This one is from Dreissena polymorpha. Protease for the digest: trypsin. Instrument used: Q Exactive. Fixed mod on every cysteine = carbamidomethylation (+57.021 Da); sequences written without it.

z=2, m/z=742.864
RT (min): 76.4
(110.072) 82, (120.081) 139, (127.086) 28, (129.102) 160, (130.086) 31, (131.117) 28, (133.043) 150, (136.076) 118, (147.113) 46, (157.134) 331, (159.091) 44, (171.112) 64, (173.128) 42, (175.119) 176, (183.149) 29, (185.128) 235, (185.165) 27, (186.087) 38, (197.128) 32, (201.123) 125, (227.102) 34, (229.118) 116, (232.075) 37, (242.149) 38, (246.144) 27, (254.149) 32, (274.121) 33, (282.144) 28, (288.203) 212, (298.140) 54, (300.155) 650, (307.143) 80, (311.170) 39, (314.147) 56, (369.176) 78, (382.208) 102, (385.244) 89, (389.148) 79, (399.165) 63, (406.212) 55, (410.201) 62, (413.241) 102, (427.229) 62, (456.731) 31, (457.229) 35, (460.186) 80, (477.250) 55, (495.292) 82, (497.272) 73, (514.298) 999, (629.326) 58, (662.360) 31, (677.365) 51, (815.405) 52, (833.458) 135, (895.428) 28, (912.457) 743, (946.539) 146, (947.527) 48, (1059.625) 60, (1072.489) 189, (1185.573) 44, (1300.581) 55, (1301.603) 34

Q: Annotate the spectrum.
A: {"175.119": "y1 +R", "288.203": "y2 +L", "514.298": "y4 +PE", "629.326": "y5 +D", "815.405": "y6 +W", "912.457": "y7 +P", "456.731": "y7^2", "1072.489": "y8 +C", "1185.573": "y9 +L", "185.128": "b2 +AI", "300.155": "b3 +D", "413.241": "b4 +L", "497.272": "y4-17", "895.428": "y7-17", "282.144": "b3-18", "157.134": "a2", "385.244": "a4", "201.123": "int. ID-28", "227.102": "int. PE", "229.118": "int. ID", "274.121": "int. LC", "389.148": "int. DLC", "399.165": "int. PWD", "133.043": "immonium C(cam)", "159.091": "immonium W", "457.229": "y7^2 iso1"}

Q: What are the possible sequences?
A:
  AIDLCPWDPELR - secure

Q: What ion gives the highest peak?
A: The ion observed at m/z 514.298 is y4. It represents the last 4 residues (PELR), charge 1+.

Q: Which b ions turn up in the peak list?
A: b2, b3 and b4.